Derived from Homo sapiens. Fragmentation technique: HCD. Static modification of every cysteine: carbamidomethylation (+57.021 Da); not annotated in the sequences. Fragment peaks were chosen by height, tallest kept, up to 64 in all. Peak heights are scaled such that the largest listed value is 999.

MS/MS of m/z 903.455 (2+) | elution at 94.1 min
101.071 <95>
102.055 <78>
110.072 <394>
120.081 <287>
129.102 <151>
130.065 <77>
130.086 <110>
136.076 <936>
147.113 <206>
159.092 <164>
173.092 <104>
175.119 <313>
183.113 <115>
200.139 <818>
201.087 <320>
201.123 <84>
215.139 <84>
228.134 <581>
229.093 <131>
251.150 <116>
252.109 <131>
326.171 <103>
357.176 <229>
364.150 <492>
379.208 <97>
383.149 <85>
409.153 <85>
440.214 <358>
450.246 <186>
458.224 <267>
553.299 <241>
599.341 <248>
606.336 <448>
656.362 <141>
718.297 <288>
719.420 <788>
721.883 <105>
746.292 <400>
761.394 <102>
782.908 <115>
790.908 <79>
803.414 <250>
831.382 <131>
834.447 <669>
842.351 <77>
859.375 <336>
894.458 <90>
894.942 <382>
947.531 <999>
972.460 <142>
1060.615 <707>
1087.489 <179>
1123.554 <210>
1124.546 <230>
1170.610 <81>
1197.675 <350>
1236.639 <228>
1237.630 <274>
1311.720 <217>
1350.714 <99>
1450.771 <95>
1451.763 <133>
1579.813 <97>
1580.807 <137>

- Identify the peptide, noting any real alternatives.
  1) AEYMNHLIDIGVAGFR (prob. 99%)

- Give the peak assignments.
  immonium E	102.055
immonium H	110.072
immonium F	120.081
immonium Y	136.076
a2	173.092
y1	175.119
b2	201.087
int. GVA	228.134
int. HL	251.150
int. NH	252.109
b3	364.150
y3	379.208
int. MNH	383.149
int. YMN	409.153
y4	450.246
y11²⁺	599.341
y6	606.336
y12²⁺	656.362
a6	718.297
y7	719.420
y13²⁺	721.883
b6	746.292
y14²⁺	803.414
a7	831.382
y8	834.447
b7-NH3	842.351
b7	859.375
parent-NH3²⁺	894.942
y9	947.531
b8	972.460
y10	1060.615
b9	1087.489
y11	1197.675
y12	1311.720

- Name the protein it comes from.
  Pancreatic alpha-amylase (AMY2A, P04746), residues 195 to 210 (shared; other genes: 4).